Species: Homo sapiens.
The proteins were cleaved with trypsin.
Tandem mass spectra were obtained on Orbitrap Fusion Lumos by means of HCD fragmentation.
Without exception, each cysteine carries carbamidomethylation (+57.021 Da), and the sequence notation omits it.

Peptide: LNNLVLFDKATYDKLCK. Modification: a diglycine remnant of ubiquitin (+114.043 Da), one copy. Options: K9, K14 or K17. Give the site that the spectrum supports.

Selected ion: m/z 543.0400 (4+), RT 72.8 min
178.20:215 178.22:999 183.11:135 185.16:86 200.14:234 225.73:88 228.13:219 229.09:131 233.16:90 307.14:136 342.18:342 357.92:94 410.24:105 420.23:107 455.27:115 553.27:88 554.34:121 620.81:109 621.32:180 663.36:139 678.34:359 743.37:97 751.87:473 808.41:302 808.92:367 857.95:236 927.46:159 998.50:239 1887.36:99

The site that agrees with y5 at 663.36, y7 at 927.46 and y8 at 998.50 is K9 and not K14. Ion evidence (y5 at 663.36, y7 at 927.46 and y8 at 998.50) fits K9, not K17. Site: K9. Peptide: LNNLVLFDK(+114.04)ATYDKLCK.

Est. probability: 0.99
Peak assignments: 751.87 [y11++] | 808.92 [y12++ isotope] | 678.34 [y10++] | 342.18 [b3] | 808.41 [y12++] | 998.50 [y8] | 857.95 [y13++] | 200.14 [a2] | 228.13 [b2] | 927.46 [y7] | 663.36 [y5] | 307.14 [y2] | 229.09 [NN internal] | 554.34 [b5] | 455.27 [b4] | 620.81 [y9++] | 420.23 [y3]